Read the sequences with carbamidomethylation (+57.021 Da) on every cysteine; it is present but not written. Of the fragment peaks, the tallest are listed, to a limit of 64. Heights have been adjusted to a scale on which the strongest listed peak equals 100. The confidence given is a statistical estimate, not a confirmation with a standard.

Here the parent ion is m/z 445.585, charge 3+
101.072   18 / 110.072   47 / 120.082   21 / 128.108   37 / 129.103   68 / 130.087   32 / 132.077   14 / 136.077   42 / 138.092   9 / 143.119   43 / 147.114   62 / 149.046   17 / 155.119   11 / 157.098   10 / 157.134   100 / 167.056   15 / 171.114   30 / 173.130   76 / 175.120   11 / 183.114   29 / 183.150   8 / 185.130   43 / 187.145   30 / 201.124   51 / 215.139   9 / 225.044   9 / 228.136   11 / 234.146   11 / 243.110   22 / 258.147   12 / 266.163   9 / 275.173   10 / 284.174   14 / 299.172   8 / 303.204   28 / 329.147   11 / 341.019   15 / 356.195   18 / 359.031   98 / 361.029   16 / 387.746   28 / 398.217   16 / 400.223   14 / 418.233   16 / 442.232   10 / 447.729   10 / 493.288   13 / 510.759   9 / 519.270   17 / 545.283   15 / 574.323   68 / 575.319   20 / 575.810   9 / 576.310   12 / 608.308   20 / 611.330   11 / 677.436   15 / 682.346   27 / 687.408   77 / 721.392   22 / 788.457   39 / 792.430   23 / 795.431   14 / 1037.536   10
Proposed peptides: {"LAINQLHFNHK": "secure"}
Formula: C61H95N19O15 | Monoisotopic mass: 1333.7255 Da | Intensity explained: 35% | Bonds covered: 9 of 10 | Protein: Mitochondrial 54S ribosomal protein YmL22 (CAALFM_C403410WA, A0A1D8PLT6) | Residues: 174-184 | Taxon: Candida albicans | Measured neutral mass: 1333.733 Da
Peak assignments:
m/z 157.134: a(2)
m/z 129.103: y(1)-H2O
m/z 147.114: y(1)
m/z 110.072: Imm-H
m/z 185.130: b(2)
m/z 130.087: y(1)-NH3
m/z 682.346: y(5)
m/z 120.082: Imm-F
m/z 101.072: Imm-Q
m/z 356.195: internal INQ
m/z 519.270: y(8)^2
m/z 398.217: y(3)
m/z 545.283: y(4)
m/z 795.431: y(6)
m/z 284.174: y(2)
m/z 576.310: y(9)^2 M+1
m/z 611.330: y(10)^2
m/z 1037.536: y(8)
m/z 575.810: y(9)^2
m/z 510.759: y(8)-NH3^2
m/z 266.163: y(2)-H2O
m/z 299.172: internal AIN
Another precursor seems to contribute: VTLGVDGVK, charge 2, m/z 444.27; its peaks: b(2) 201.124, y(3) 303.204, y(4) 418.233, y(6) 574.323, y(7) 687.408, y(8) 788.457

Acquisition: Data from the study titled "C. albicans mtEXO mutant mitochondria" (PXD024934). The sample is from Candida albicans. Sample details: material: isolated mitochondria; extract: FASP trypsin digest. Enzymatic digestion was performed using trypsin. Spectra were acquired by HCD fragmentation; the instrument was LTQ Orbitrap Elite.